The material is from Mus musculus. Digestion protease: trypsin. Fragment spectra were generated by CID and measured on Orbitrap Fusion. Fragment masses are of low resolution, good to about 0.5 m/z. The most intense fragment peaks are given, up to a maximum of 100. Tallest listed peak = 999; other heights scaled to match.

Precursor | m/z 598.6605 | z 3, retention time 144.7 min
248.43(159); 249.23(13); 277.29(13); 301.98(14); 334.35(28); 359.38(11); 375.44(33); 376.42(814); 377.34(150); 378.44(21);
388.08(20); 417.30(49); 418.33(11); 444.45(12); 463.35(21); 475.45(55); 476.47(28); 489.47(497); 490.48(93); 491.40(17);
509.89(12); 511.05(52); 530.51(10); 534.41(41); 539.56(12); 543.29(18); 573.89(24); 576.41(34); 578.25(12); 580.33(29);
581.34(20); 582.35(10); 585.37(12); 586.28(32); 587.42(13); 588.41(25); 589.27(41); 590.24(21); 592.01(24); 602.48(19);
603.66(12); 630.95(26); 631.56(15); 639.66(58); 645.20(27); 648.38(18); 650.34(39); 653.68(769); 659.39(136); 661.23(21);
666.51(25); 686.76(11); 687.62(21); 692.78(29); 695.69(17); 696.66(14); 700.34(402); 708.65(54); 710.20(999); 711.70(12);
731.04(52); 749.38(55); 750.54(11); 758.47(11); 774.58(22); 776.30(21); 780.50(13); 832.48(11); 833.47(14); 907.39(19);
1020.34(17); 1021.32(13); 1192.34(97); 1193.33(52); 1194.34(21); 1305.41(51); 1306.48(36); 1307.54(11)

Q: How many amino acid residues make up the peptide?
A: Residues: 14.

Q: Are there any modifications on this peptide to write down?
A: Yes. To be listed: a TMT 6/10/11-plex tag on K14.

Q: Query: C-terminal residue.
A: K, lysine.

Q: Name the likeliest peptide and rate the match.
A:
1. AYVEANQMLGDLIK[TMT6plex] (confident)

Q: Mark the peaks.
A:
* 376.42 = y1
* 489.47 = y2
* 774.58 = y5
* 573.89 = y8²⁺
* 630.95 = y9²⁺
* 666.51 = y10²⁺
* 731.04 = y11²⁺
* 334.35 = b3
* 463.35 = b4
* 534.41 = b5
* 776.30 = b7
* 511.05 = b9²⁺
* 1192.34 = b11
* 653.68 = b12²⁺
* 710.20 = b13²⁺
* 377.34 = y1 M+1
* 490.48 = y2 M+1
* 1193.33 = b11 M+1

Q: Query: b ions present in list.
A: b3, b4, b5, b7, b9, b11, b12 and b13.

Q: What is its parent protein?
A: Pyruvate carboxylase, mitochondrial (Pc, Q05920), residues 893 to 906; number of other genes with the same peptide: 1.

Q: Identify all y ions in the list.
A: y1, y2, y5, y8, y9, y10 and y11.